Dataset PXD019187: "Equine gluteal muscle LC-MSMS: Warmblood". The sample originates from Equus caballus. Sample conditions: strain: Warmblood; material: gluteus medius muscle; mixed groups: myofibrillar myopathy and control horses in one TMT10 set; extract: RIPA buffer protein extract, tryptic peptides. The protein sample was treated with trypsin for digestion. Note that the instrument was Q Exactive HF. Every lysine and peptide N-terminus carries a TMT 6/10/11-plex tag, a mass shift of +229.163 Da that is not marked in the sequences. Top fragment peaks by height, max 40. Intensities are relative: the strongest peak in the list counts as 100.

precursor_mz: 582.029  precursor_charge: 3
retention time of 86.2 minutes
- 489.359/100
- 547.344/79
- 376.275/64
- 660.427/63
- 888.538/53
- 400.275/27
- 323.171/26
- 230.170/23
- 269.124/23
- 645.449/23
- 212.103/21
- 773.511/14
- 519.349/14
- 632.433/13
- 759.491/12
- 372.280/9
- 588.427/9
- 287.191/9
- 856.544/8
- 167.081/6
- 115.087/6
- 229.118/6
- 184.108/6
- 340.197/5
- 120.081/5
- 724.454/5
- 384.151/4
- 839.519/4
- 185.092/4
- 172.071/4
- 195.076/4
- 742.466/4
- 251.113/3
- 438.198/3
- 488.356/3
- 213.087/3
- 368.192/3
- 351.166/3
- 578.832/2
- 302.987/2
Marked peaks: y1 +K = 376.28, y2 +I = 489.36, y3 +V = 588.43, y4 +G = 645.45, y5 +N = 759.49, y6 +P = 856.54, b1 +G = 287.19, b2 +L = 400.28, b3 +F = 547.34, b4 +I = 660.43, b5 +I = 773.51, b6 +D = 888.54, y5-17 = 742.47, y6-17 = 839.52, a2 = 372.28, a3 = 519.35, a4 = 632.43, int NG = 172.07, int PN-28 = 184.11, int DP-28 = 185.09, int PN = 212.10, int DP = 213.09, int ID = 229.12, int PNG = 269.12, int PNGV = 368.19, int DPNG = 384.15, imm(F) = 120.08, intact tag = 230.17
Peptide candidates:
#1 GLFIIDPNGVIK (almost certain, 99%)
Modified residues: only the fixed ones | Molecular formula: C77[13C]8H140N16[15N]2O20 | Share of listed intensity explained: 90% | Bonds covered: 11 of 11 | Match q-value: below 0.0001 | Residues whose order the peaks leave open: none